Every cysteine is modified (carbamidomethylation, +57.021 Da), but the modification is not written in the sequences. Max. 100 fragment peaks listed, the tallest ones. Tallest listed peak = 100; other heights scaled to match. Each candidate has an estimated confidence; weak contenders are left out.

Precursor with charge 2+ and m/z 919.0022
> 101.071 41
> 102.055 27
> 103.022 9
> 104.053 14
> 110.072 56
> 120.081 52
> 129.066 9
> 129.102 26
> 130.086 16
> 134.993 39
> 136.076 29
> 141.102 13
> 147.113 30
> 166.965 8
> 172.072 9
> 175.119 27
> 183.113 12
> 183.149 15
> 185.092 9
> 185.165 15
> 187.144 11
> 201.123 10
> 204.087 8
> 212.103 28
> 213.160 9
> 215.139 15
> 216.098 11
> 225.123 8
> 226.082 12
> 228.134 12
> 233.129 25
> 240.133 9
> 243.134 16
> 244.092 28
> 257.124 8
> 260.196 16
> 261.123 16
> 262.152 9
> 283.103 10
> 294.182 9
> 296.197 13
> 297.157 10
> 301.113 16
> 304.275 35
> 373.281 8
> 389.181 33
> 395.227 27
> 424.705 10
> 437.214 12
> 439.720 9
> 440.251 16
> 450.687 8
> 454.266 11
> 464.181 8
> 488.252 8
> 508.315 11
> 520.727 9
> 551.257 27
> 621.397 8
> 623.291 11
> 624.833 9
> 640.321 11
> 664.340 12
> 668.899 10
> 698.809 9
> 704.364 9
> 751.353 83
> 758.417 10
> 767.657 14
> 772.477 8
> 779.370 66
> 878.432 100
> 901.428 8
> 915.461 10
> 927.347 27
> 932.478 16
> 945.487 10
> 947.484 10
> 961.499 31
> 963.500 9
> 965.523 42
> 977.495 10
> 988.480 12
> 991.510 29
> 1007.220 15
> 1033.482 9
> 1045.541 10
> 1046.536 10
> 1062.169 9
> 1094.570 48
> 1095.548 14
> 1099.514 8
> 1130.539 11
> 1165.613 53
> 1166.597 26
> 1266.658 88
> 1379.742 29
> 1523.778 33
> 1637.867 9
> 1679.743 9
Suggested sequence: VTLGSLTAESQELLTFK
Conf.: 99%
Theoretical neutral mass: 1835.9880 Da | Precursor mass error: +1.0 ppm | Cleavages seen: 12 of 16 | Source protein: Zinc finger protein 69 homolog B (ZFP69B, Q9UJL9) | Position in protein: 61-77 | Species: Homo sapiens | Observed mass: 1835.990 Da | Order not fixed by the main ion series: V1-T2, G4-S5, S10-E12
Fragment ions: {"1266.658": "y11", "1165.613": "y10", "120.081": "imm F", "1094.570": "y9", "965.523": "y8", "101.071": "imm Q", "1523.778": "y14", "147.113": "y1", "1379.742": "y12", "102.055": "imm E", "395.227": "y3", "129.102": "y1-H2O", "440.251": "b5-H2O", "130.086": "y1-NH3", "296.197": "b3-H2O", "183.113": "b2-H2O", "508.315": "y4", "201.123": "b2", "294.182": "y2", "624.833": "y11-H2O++", "621.397": "y5"}

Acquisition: The specimen is from Homo sapiens. Recorded for this sample: strain: U2OS; material: cells; method: Q Exactive HF. The protease here was trypsin. How were the ions fragmented? By HCD.